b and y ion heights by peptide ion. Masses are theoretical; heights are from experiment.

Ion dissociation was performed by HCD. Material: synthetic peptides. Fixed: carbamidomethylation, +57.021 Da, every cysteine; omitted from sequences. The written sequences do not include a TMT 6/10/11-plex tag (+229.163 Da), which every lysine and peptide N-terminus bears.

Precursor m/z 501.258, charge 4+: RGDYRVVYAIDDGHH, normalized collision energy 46
156.077	1000 "y1"
558.320	140 "b3"
279.664	130 "b3++"
439.246	110 "b5++"
619.846	90 "b8++"
293.166	70 "b5+++"
386.271	60 "b1"
538.314	60 "b7++"
655.364	60 "b9++"
359.212	50 "b7+++"
413.566	40 "b8+++"
488.780	40 "b6++"
769.420	40 "b11++"
326.189	30 "b6+++"
437.245	30 "b9+++"
443.293	30 "b2"
580.211	20 "y5"
193.639	10 "b1++"
293.136	10 "y2"
350.157	10 "y3"
361.195	10 "b4++"
465.184	10 "y4"
513.282	10 "b11+++"
721.383	10 "b4"

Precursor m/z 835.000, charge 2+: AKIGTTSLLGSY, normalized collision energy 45
515.837	1000 "b6++"
559.353	910 "b7++"
182.081	760 "y1"
658.465	410 "b2"
301.207	360 "b1"
269.113	230 "y2"
771.549	100 "b3"
615.895	90 "b8++"
929.618	90 "b5"
828.571	80 "b4"
1030.666	80 "b6"
1117.698	80 "b7"
326.135	20 "y3"
1230.782	10 "b8"

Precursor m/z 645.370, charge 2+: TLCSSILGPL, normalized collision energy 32
229.155	1000 "y2"
286.176	410 "y3"
891.481	410 "b6"
1061.586	390 "b8"
1004.565	380 "b7"
778.397	280 "b5"
399.260	60 "y4"
691.365	50 "b4"
444.302	40 "b2"
604.333	40 "b3"
331.218	20 "b1"

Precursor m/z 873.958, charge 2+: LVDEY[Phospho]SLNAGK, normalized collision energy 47
343.254	1000 "b1"
557.350	700 "b3"
433.297	330 "y2"
442.323	270 "b2"
686.392	220 "b4"
504.334	210 "y3"
376.276	200 "y1"
618.377	130 "y4"
818.493	50 "y6"
929.422	50 "b5"
731.461	40 "y5"
1016.454	20 "b6"
1243.581	10 "b8"

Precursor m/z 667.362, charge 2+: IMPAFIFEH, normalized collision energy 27
156.077	1000 "y1"
1178.648	730 "b8"
902.537	480 "b6"
285.119	310 "y2"
789.453	310 "b5"
1049.605	250 "b7"
432.188	230 "y3"
343.254	190 "b1"
474.295	160 "b2"
642.385	120 "b4"

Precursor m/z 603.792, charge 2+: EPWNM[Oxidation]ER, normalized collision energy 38
359.213	1000 "b1"
175.119	540 "y1"
756.388	230 "b4"
642.345	190 "b3"
848.372	170 "y6"
304.162	110 "y2"
456.266	80 "b2"
424.690	20 "y6++"
565.240	20 "y4"
751.319	20 "y5"
1032.466	20 "b6"
903.423	10 "b5"

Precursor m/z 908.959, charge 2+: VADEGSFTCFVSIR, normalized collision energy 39
175.119	1000 "y1"
515.303	900 "b3"
329.239	570 "b1"
1302.615	370 "y11"
1173.572	300 "y10"
1488.679	260 "y13"
788.399	250 "b6"
400.276	230 "b2"
644.345	190 "b4"
1036.515	140 "b8"
375.235	130 "y3"
935.467	120 "b7"
1196.546	110 "b9"
1417.642	110 "y12"
701.367	100 "b5"
288.203	90 "y2"
621.372	80 "y5"
1116.551	60 "y9"

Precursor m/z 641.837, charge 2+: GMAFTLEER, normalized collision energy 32
304.162	1000 "y2"
979.512	840 "b7"
175.119	810 "y1"
737.385	550 "b5"
1108.555	420 "b8"
850.469	400 "b6"
636.338	290 "b4"
489.269	230 "b3"
418.232	160 "b2"
865.441	160 "y7"
287.192	140 "b1"
794.404	100 "y6"
647.336	90 "y5"
996.482	90 "y8"
433.204	40 "y3"
546.288	40 "y4"

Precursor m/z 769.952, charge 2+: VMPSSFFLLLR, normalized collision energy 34
329.239	1000 "b1"
460.279	810 "b2"
1079.625	630 "y9"
175.119	510 "y1"
1210.665	420 "y10"
878.464	190 "b6"
1025.533	170 "b7"
1138.617	130 "b8"
731.396	90 "b5"
1251.701	90 "b9"
1364.785	70 "b10"
288.203	60 "y2"
982.572	40 "y8"
514.371	30 "y4"
540.316	30 "y9++"
605.836	30 "y10++"
644.364	30 "b4"
661.440	30 "y5"
808.508	30 "y6"
895.540	30 "y7"
401.287	20 "y3"
557.332	20 "b3"

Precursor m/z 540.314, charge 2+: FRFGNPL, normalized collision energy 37
229.155	1000 "y2"
426.240	370 "b5++"
851.473	240 "b5"
474.766	210 "b6++"
737.430	130 "b4"
377.239	50 "b1"
369.218	40 "b4++"
533.340	30 "b2"
343.198	20 "y3"
703.389	20 "y6"

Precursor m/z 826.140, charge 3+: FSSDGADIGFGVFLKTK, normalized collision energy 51
909.415	1000 "b7"
666.330	830 "b4"
377.239	500 "b1"
723.351	480 "b5"
376.276	350 "y1"
477.323	330 "y2"
464.271	320 "b2"
551.303	160 "b3"
794.388	160 "b6"
1079.521	110 "b9"
1022.499	60 "b8"
834.581	50 "y3"
947.665	50 "y4"
1283.611	40 "b11"
1094.734	30 "y5"

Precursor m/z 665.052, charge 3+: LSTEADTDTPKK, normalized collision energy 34
466.321	1000 "y4++"
574.358	400 "y6++"
846.441	240 "b6"
1062.515	230 "b8"
415.797	190 "y3++"
343.254	130 "b1"
825.951	120 "y11++"
660.377	110 "b4"
376.276	100 "y1"
830.586	70 "y3"
667.390	60 "y8++"
430.286	50 "b2"
631.871	40 "y7++"
731.414	40 "b5"
731.911	40 "y9++"
531.334	30 "b3"
782.435	30 "y10++"
809.440	30 "b11++"
931.634	30 "y4"
523.834	20 "y5++"
1163.563	20 "b9"
947.488	10 "b7"

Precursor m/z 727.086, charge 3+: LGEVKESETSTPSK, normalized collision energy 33
560.361	1000 "y3"
343.254	380 "b1"
665.885	370 "b8++"
557.847	340 "b6++"
376.276	270 "y1"
529.318	200 "b3"
716.408	190 "b9++"
810.448	190 "b11++"
661.408	170 "y4"
493.326	160 "b5++"
601.363	150 "b7++"
748.440	150 "y5"
759.924	140 "b10++"
849.488	130 "y6"
280.684	120 "y3++"
919.001	120 "y13++"
463.308	100 "y2"
400.276	70 "b2"
628.387	60 "b4"
776.435	60 "y10++"
825.969	60 "y11++"
1065.562	60 "y8"
331.208	40 "y4++"
978.531	30 "y7"
1194.605	20 "y9"
890.491	10 "y12++"
902.491	10 "b13++"
1114.687	10 "b6"

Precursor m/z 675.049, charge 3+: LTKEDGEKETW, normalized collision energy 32
523.318	1000 "b5++"
978.509	364 "y6"
840.946	182 "y10++"
343.254	91 "b1"
616.350	91 "b7++"